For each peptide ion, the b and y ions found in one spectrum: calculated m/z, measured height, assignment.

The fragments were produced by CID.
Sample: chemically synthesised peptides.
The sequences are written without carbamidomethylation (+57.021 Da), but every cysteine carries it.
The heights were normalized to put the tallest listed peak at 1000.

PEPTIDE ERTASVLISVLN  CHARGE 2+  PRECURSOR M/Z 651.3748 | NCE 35
ion at 246.14, 328 "y2"
ion at 345.21, 52 "y3"
ion at 387.20, 34 "b3"
ion at 432.25, 431 "y4"
ion at 435.76, 52 "b8^2+"
ion at 458.24, 34 "b4"
ion at 479.27, 86 "b9^2+"
ion at 528.81, 586 "b10^2+"
ion at 545.33, 207 "y5"
ion at 585.35, 896 "b11^2+"
ion at 586.85, 138 "y11^2+"
ion at 644.34, 172 "b6"
ion at 658.41, 52 "y6"
ion at 757.48, 241 "y7"
ion at 844.51, 52 "y8"
ion at 870.50, 1000 "b8"
ion at 915.55, 17 "y9"
ion at 957.54, 172 "b9"
ion at 1056.60, 828 "b10"
ion at 1169.69, 172 "b11"

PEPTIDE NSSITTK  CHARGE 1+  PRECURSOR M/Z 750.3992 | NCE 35
ion at 248.16, 110 "y2"
ion at 289.11, 60 "b3"
ion at 349.21, 1000 "y3"
ion at 402.20, 100 "b4"
ion at 462.29, 240 "y4"
ion at 503.25, 210 "b5"
ion at 549.32, 450 "y5"
ion at 604.29, 150 "b6"
ion at 636.36, 230 "y6"

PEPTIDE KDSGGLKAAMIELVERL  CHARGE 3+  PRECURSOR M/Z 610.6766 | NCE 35
ion at 244.13, 40 "b2"
ion at 288.20, 70 "y2"
ion at 315.20, 10 "y5^2+"
ion at 331.16, 10 "b3"
ion at 379.21, 30 "b8^2+"
ion at 388.18, 10 "b4"
ion at 414.73, 60 "b9^2+"
ion at 417.25, 210 "y3"
ion at 436.27, 30 "y7^2+"
ion at 445.20, 20 "b5"
ion at 480.25, 220 "b10^2+"
ion at 501.79, 20 "y8^2+"
ion at 516.31, 490 "y4"
ion at 536.79, 210 "b11^2+"
ion at 537.30, 230 "y9^2+"
ion at 558.29, 230 "b6"
ion at 572.82, 130 "y10^2+"
ion at 601.32, 140 "b12^2+"
ion at 629.40, 500 "y5"
ion at 636.87, 50 "y11^2+"
ion at 657.86, 260 "b13^2+"
ion at 686.38, 120 "b7"
ion at 693.41, 30 "y12^2+"
ion at 707.39, 140 "b14^2+"
ion at 721.92, 20 "y13^2+"
ion at 750.43, 50 "y14^2+"
ion at 757.42, 50 "b8"
ion at 758.44, 680 "y6"
ion at 771.91, 40 "b15^2+"
ion at 793.95, 430 "y15^2+"
ion at 828.46, 60 "b9"
ion at 849.96, 120 "b16^2+"
ion at 851.46, 1000 "y16^2+"
ion at 871.52, 290 "y7"
ion at 959.50, 80 "b10"
ion at 1002.57, 90 "y8"
ion at 1072.58, 40 "b11"
ion at 1073.60, 90 "y9"
ion at 1144.64, 40 "y10"
ion at 1201.62, 10 "b12"

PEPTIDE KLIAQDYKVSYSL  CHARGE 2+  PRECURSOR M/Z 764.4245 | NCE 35
ion at 219.13, 30 "y2"
ion at 242.19, 40 "b2"
ion at 355.27, 250 "b3"
ion at 382.20, 80 "y3"
ion at 426.31, 260 "b4"
ion at 469.23, 60 "y4"
ion at 480.78, 10 "b8^2+"
ion at 530.31, 100 "b9^2+"
ion at 551.77, 40 "y9^2+"
ion at 554.37, 310 "b5"
ion at 568.30, 80 "y5"
ion at 573.83, 90 "b10^2+"
ion at 587.29, 20 "y10^2+"
ion at 643.83, 20 "y11^2+"
ion at 655.36, 680 "b11^2+"
ion at 669.39, 1000 "b6"
ion at 696.39, 210 "y6"
ion at 698.88, 580 "b12^2+"
ion at 700.38, 60 "y12^2+"
ion at 832.46, 460 "b7"
ion at 859.46, 900 "y7"
ion at 960.55, 400 "b8"
ion at 974.48, 390 "y8"
ion at 1059.62, 660 "b9"
ion at 1102.54, 250 "y9"
ion at 1146.65, 440 "b10"
ion at 1173.58, 610 "y10"
ion at 1286.66, 410 "y11"
ion at 1309.72, 100 "b11"
ion at 1399.75, 200 "y12"

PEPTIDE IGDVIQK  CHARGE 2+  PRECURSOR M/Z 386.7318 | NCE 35
ion at 147.11, 80 "y1"
ion at 171.11, 150 "b2"
ion at 275.17, 40 "y2"
ion at 286.14, 100 "b3"
ion at 487.32, 140 "y4"
ion at 498.29, 50 "b5"
ion at 602.35, 490 "y5"
ion at 626.35, 80 "b6"
ion at 659.37, 1000 "y6"

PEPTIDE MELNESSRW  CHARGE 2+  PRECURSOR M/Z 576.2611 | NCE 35
ion at 205.10, 170 "y1"
ion at 261.09, 650 "b2"
ion at 361.20, 110 "y2"
ion at 374.17, 240 "b3"
ion at 389.68, 20 "y6^2+"
ion at 446.22, 190 "y7^2+"
ion at 448.23, 240 "y3"
ion at 474.22, 230 "b8^2+"
ion at 488.22, 140 "b4"
ion at 510.74, 60 "y8^2+"
ion at 535.26, 720 "y4"
ion at 617.26, 260 "b5"
ion at 664.30, 350 "y5"
ion at 704.29, 40 "b6"
ion at 778.35, 630 "y6"
ion at 791.32, 20 "b7"
ion at 891.43, 1000 "y7"
ion at 947.43, 510 "b8"
ion at 1020.47, 100 "y8"

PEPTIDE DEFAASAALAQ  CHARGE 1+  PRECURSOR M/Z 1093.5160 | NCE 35
ion at 534.22, 20 "b5"
ion at 560.30, 20 "y6"
ion at 631.34, 20 "y7"
ion at 692.29, 50 "b7"
ion at 763.33, 220 "b8"
ion at 849.45, 20 "y9"
ion at 876.41, 640 "b9"
ion at 947.45, 1000 "b10"

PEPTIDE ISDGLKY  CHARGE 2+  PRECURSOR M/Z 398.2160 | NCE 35
ion at 182.08, 610 "y1"
ion at 201.12, 380 "b2"
ion at 298.16, 100 "y5^2+"
ion at 307.68, 80 "b6^2+"
ion at 310.18, 60 "y2"
ion at 316.15, 50 "b3"
ion at 341.67, 20 "y6^2+"
ion at 373.17, 30 "b4"
ion at 423.26, 30 "y3"
ion at 480.28, 160 "y4"
ion at 486.26, 110 "b5"
ion at 595.31, 1000 "y5"
ion at 614.35, 350 "b6"
ion at 682.34, 630 "y6"

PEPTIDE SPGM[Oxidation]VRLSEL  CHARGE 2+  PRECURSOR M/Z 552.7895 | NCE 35
ion at 185.09, 60 "b2"
ion at 242.11, 50 "b3"
ion at 261.14, 40 "y2"
ion at 348.18, 40 "y3"
ion at 379.20, 50 "b7^2+"
ion at 389.15, 110 "b4"
ion at 422.72, 60 "b8^2+"
ion at 432.24, 20 "y7^2+"
ion at 460.75, 60 "y8^2+"
ion at 461.26, 170 "y4"
ion at 487.24, 1000 "b9^2+"
ion at 509.27, 750 "y9^2+"
ion at 617.36, 270 "y5"
ion at 644.32, 140 "b6"
ion at 716.43, 290 "y6"
ion at 757.40, 170 "b7"
ion at 844.43, 200 "b8"
ion at 863.47, 130 "y7"
ion at 920.49, 310 "y8"
ion at 973.48, 110 "b9"
ion at 1017.54, 10 "y9"

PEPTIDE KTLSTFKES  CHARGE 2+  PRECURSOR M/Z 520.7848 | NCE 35
ion at 230.15, 80 "b2"
ion at 235.09, 90 "y2"
ion at 343.23, 80 "b3"
ion at 363.19, 170 "y3"
ion at 403.74, 20 "b7^2+"
ion at 406.21, 20 "y7^2+"
ion at 430.27, 60 "b4"
ion at 456.74, 20 "y8^2+"
ion at 468.26, 1000 "b8^2+"
ion at 510.26, 110 "y4"
ion at 531.31, 50 "b5"
ion at 611.30, 140 "y5"
ion at 678.38, 380 "b6"
ion at 698.34, 370 "y6"
ion at 806.48, 650 "b7"
ion at 811.42, 480 "y7"
ion at 912.47, 810 "y8"
ion at 935.52, 30 "b8"

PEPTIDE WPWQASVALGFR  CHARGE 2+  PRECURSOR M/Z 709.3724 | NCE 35
ion at 284.14, 110 "b2"
ion at 322.19, 66 "y2"
ion at 379.21, 264 "y3"
ion at 410.74, 22 "y8^2+"
ion at 470.22, 352 "b3"
ion at 474.77, 33 "y9^2+"
ion at 492.29, 165 "y4"
ion at 563.33, 483 "y5"
ion at 567.81, 220 "y10^2+"
ion at 598.28, 154 "b4"
ion at 616.33, 1000 "y11^2+"
ion at 662.40, 231 "y6"
ion at 669.31, 198 "b5"
ion at 749.43, 648 "y7"
ion at 756.35, 44 "b6"
ion at 820.47, 1000 "y8"
ion at 855.41, 55 "b7"
ion at 926.45, 22 "b8"
ion at 948.53, 802 "y9"
ion at 1039.54, 33 "b9"
ion at 1096.56, 22 "b10"
ion at 1134.61, 517 "y10"
ion at 1231.66, 165 "y11"
ion at 1243.63, 44 "b11"